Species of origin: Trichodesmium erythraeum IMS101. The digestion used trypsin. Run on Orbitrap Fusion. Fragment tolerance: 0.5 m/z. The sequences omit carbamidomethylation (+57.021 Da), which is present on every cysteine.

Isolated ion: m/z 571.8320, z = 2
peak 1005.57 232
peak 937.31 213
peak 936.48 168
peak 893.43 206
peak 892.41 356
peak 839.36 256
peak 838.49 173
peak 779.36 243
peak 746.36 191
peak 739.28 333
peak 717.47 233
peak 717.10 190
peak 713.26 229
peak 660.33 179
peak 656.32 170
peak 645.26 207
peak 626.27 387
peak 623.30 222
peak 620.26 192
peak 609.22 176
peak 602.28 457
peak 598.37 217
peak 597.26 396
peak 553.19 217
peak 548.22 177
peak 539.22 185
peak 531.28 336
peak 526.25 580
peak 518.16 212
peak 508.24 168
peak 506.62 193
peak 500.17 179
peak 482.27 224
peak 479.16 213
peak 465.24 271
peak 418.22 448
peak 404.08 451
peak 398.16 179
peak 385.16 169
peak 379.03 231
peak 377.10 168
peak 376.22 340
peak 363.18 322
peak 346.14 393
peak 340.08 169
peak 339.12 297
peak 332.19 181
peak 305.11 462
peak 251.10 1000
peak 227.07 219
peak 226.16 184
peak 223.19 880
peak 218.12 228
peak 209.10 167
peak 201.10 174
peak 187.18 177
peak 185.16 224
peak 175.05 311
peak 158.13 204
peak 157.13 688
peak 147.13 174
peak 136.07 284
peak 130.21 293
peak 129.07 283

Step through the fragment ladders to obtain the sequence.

Neutral precursor mass: 1141.649 Da, from m/z 571.8320 at charge 2+.

y-ion series, C-terminus onward, starting at 19.018 (water plus a proton):
y1 147.13: +128.11 = K/Q
y2 218.12: +70.99 = A
y3 305.11: +86.99 = S
y4 404.08: +98.97 = V
y(n) 779.36: +375.28 = an unresolved gap
y(n) 892.41: +113.05 = L/I
y(n) 1005.57: +113.16 = L/I
Subtract the last y ion from the whole peptide (MH+): 137.09 = H

b series, N-terminal residue first, counted from a proton (1.007):
b2 251.10: +250.09 = a gap that may be H + L/I, or S + Y (this step gives no order)
b4 479.16: +228.06 = a gap that may be D + L/I, or E + V, or M + P, or N + N (this step gives no order)
b5 626.27: +147.11 = F
b6 739.28: +113.01 = L/I
b7 838.49: +99.21 = V
MH+ - H2O - last b ion: 286.16 = an unresolved gap

Joining the ladders at b 479.16 and y 779.36: 114.86 = D

The peptide that matches is HLLDFIVSAK, with a calculated mass of 1141.650 Da. Caveat: nothing in these steps tells L from I or K from Q.

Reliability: almost certain, 99%
Peaks accounted for:
  147.13 y1+
  218.12 y2+
  305.11 y3+
  404.08 y4+
  779.36 y7+
  892.41 y8+
  1005.57 y9+
  251.10 b2+
  479.16 b4+
  626.27 b5+
  739.28 b6+
  838.49 b7+
  129.07 y1-H2O+
  201.10 y2-NH3+
  346.14 b3-H2O+
  223.19 a2+
  893.43 y8+ isotope